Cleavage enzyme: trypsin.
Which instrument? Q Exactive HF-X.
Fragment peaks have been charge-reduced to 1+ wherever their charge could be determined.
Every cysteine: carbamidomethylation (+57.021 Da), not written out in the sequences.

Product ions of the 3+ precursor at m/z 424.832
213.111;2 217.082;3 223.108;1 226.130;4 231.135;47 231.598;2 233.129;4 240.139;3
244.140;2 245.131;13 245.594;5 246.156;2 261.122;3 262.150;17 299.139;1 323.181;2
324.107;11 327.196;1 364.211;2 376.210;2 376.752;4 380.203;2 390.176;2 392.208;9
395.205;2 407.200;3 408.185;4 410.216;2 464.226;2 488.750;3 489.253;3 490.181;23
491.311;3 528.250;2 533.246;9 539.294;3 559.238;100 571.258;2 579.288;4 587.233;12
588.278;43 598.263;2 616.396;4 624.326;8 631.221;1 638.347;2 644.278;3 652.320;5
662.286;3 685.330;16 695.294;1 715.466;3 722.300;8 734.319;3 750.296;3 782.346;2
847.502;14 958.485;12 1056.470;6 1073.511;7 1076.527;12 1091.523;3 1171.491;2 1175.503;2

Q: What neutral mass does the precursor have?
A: Subtract 1.00728 from the m/z and multiply the result by 3: 1271.474 Da.

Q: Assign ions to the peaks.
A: y2+ = 262.150; y3++ = 213.111; y4+ = 588.278; y5+ = 685.330; b2+ = 324.107; y2-H2O+ = 244.140; y3-H2O+ = 407.200; y3-NH3+ = 408.185; b2-H3PO4+ = 226.130; b3-H3PO4+ = 323.181; b4-H3PO4+ = 490.181; b4-H3PO4++ = 245.594; b5-H3PO4+ = 587.233; b6-H3PO4+ = 750.296

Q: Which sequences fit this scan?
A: RS[+79.9663]PS[+79.9663]PYYSR - 0.99

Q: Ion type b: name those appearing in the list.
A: b2.

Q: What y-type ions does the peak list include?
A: y2, y3, y4 and y5.

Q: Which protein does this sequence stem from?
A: Transformer-2 protein homolog alpha (TRA2A, Q13595), residues 259 to 267 (not unique: other genes encoding it, 1).

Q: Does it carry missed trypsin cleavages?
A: Cleavage was missed after R1, for a total of 1.